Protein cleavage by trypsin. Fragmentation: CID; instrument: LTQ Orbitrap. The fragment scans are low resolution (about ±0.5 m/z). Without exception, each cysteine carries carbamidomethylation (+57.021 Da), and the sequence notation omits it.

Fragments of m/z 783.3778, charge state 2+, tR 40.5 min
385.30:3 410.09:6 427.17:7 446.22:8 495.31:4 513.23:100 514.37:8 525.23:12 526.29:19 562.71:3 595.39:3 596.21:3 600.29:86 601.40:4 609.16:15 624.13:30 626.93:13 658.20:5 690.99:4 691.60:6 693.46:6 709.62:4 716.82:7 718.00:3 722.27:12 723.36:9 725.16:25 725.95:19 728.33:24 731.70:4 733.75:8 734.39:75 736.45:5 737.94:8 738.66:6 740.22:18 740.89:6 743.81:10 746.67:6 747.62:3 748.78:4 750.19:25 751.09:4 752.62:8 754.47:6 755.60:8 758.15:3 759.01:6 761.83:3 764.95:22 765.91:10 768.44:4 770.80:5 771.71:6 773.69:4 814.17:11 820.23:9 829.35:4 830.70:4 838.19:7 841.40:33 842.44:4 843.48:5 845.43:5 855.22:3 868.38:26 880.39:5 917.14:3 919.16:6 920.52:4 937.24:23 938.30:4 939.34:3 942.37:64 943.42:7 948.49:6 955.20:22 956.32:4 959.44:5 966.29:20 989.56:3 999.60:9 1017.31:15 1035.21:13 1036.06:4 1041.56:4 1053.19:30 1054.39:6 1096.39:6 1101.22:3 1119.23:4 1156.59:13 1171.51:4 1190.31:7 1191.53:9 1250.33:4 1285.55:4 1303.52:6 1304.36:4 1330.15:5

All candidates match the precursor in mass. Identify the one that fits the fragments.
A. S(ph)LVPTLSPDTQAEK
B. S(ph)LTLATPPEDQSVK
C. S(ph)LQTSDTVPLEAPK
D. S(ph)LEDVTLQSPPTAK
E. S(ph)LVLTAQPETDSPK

Choice D (S(ph)LEDVTLQSPPTAK).

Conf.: 99%
Ion assignments: 410.09 b3, 427.17 b4-H3PO4, 495.31 y5-H2O, 513.23 y5, 514.37 y5+i, 525.23 b4, 526.29 b5-H3PO4, 596.21 a5, 600.29 y6, 601.40 y6+i, 624.13 b5, 725.16 b6, 728.33 y7, 734.39 p-H3PO4(2+), 740.22 b7-H3PO4, 820.23 b7-H2O, 838.19 b7, 841.40 y8, 842.44 y8+i, 868.38 b8-H3PO4, 942.37 y9, 943.42 y9+i, 966.29 b8, 1041.56 y10, 1156.59 y11, 1285.55 y12